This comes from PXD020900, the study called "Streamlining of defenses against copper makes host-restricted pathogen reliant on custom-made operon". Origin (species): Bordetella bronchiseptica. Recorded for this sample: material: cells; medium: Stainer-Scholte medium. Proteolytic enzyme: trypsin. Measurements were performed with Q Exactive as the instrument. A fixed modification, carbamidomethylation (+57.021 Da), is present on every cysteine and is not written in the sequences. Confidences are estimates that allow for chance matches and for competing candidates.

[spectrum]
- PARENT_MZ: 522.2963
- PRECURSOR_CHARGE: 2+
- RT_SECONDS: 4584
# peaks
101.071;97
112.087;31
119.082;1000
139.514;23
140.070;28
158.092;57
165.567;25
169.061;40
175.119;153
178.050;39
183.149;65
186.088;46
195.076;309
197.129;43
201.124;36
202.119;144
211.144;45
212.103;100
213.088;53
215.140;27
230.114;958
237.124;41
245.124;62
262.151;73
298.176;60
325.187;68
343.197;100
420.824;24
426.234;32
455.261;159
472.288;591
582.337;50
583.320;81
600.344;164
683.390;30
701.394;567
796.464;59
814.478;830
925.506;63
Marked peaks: y1 175.119, y2 262.151, y4 472.288, y5 600.344, y6 701.394, y7 814.478, b2 230.114, b3 343.197, y1-NH3 158.092, y2-NH3 245.124, y4-NH3 455.261, y5-H2O 582.337, y5-NH3 583.320, y6-H2O 683.390, y7-H2O 796.464, y8-NH3 925.506, b2-H2O 212.103, b2-NH3 213.088, b3-H2O 325.187, b4-H2O 426.234, a2 202.119, int. PL-CO 183.149, int. LT-H2O 197.129, int. LS 201.124, int. PL 211.144, int. LT 215.140, int. PLS 298.176, imm Q 101.071, imm R-NH3 112.087
Rank 1: TQLTQPLSR (confidence 99%)
Modified residues: none
Monoisotopic mass: 1042.5771 Da
Precursor error: +0.9 ppm
Intensity explained: 75%
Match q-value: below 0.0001
Protein's organism: Bordetella bronchiseptica
Order not shown by the fragments: T1-Q2, P6-L7